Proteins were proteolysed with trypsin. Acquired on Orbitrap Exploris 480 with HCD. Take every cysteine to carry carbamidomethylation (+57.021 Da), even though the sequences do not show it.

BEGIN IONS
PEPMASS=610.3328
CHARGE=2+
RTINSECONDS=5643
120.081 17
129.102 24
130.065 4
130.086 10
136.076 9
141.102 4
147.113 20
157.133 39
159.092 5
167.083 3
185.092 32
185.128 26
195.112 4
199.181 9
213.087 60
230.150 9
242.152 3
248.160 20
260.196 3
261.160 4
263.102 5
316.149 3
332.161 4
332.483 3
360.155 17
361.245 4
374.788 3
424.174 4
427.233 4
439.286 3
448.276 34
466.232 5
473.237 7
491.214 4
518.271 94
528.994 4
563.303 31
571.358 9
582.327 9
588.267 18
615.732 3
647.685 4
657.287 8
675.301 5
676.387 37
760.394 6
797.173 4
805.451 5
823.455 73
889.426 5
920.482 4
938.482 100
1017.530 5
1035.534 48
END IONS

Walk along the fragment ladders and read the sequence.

Since the precursor at m/z 610.3328 has charge 2+, its neutral mass is 1218.651 Da.

y ladder from the C-terminus, baseline water + proton = 19.018:
y1 147.113: +128.095 = K
y2 248.160: +101.047 = T
y3 361.245: +113.085 = L/I
y4 448.276: +87.031 = S
y5 563.303: +115.027 = D
y6 676.387: +113.084 = L/I
y7 823.455: +147.068 = F
y8 938.482: +115.027 = D
y9 1035.534: +97.052 = P
Whole peptide (MH+) minus the last y ion: 184.12 = a gap that could be A + L/I

Partial sequence: {184.12}PDFLDSLTK. Each L may be isoleucine.

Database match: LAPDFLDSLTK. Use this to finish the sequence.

LA weighs 184.121, for the gap of 184.12.
Calculated mass 1218.650 Da; observed 1218.651 Da.

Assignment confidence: secure, 99%
Identified fragments:
938.482: y8
518.271: y9++
823.455: y7
213.087: internal PD
1035.534: y9
157.133: a2
676.387: y6
448.276: y4
185.092: internal PD-CO
563.303: y5
185.128: b2
129.102: y1-H2O
147.113: y1
248.160: y2
588.267: internal PDFLD
120.081: immonium F
360.155: internal PDF
130.086: y1-NH3
230.150: y2-H2O
473.237: internal PDFL
675.301: internal PDFLDS
805.451: y7-H2O
1017.530: y9-H2O
263.102: internal DF
361.245: y3
261.160: internal FL
491.214: internal DFLD
316.149: internal LDS